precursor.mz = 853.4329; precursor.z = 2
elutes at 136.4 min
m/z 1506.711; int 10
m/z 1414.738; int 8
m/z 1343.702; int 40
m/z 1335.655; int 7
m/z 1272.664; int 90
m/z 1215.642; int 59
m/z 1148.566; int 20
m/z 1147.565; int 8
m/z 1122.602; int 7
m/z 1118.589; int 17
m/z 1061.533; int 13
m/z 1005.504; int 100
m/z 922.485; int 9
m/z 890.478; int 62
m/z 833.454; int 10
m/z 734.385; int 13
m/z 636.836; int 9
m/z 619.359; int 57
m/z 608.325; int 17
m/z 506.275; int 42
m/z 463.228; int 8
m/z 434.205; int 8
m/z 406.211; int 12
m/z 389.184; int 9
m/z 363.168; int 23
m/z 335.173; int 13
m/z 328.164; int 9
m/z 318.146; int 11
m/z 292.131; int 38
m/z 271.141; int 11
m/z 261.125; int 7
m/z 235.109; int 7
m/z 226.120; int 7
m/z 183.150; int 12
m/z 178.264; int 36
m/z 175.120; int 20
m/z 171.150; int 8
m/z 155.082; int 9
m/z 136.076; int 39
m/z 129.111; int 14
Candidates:
1) GAYAAGPLN(+0.98)GVDLPAYR (0.99)
Modified residues: deamidation on N9 | Chemical formula: C77H116N20O24 | Calculated mass: 1704.8471 Da | Intensity explained: 78% | Cleavages seen: 12 of 16
Peak annotations:
m/z 175.12: y(1) +R
m/z 506.28: y(4) +PAY
m/z 619.36: y(5) +L
m/z 734.39: y(6) +D
m/z 833.45: y(7) +V
m/z 890.48: y(8) +G
m/z 1005.50: y(9) +N(+0.98)
m/z 1118.59: y(10) +L
m/z 1215.64: y(11) +P
m/z 608.33: y(11)²⁺
m/z 1272.66: y(12) +G
m/z 636.84: y(12)²⁺
m/z 1343.70: y(13) +A
m/z 1414.74: y(14) +A
m/z 292.13: b(3) +GAY
m/z 363.17: b(4) +A
m/z 434.21: b(5) +A
m/z 335.17: a(4)
m/z 406.21: a(5)
m/z 155.08: GP internal
m/z 226.12: AGP internal
m/z 235.11: AY internal
m/z 136.08: Y immonium

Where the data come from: Sample organism: Rhizobium etli CFN 42. Recorded for this sample: strain: CFN42; material: bacteroids from root nodules; setting: symbiosis with Phaseolus vulgaris; time: 18 days post-inoculation. Enzymatic digestion was performed using trypsin. Run on LTQ, fragmented with HCD.